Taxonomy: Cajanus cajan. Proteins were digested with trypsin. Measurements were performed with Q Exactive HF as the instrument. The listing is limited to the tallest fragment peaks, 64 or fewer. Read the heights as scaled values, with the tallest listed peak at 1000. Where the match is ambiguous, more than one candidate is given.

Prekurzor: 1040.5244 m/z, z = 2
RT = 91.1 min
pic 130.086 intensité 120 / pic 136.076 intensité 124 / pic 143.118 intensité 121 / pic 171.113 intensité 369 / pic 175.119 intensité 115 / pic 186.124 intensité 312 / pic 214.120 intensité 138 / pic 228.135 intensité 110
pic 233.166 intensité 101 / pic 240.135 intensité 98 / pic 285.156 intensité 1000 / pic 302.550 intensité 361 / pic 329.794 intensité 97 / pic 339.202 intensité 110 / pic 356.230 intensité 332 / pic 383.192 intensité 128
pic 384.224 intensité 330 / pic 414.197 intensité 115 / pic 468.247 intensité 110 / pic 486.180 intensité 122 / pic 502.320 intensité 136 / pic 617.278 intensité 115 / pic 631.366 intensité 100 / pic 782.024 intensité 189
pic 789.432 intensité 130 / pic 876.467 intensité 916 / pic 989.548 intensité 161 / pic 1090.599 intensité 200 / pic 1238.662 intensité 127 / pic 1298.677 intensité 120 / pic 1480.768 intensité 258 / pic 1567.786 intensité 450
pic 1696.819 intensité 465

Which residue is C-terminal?
Lysine, i.e. K.

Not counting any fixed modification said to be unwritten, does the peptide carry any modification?
None to report.

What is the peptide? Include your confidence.
VANVESGGEFTISSAEEIIK
Probability: 99%

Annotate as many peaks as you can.
130.086: y1-NH3
143.118: a2
171.113: b2
186.124: int. NV-CO
214.120: int. NV
285.156: b3
356.230: a4
384.224: b4
414.197: int. ANVE
502.320: y4
631.366: y5
789.432: y7
876.467: y8
989.548: y9
1090.599: y10
1567.786: y15
1696.819: y16

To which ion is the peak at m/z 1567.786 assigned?
The ion y15 accounts for m/z 1567.786: the last 15 residues (SGGEFTISSAEEIIK), charge 1+.

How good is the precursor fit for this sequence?
The calculated m/z comes out at 1040.5259, for an error of -1.4 ppm.

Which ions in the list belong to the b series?
b2, b3 and b4.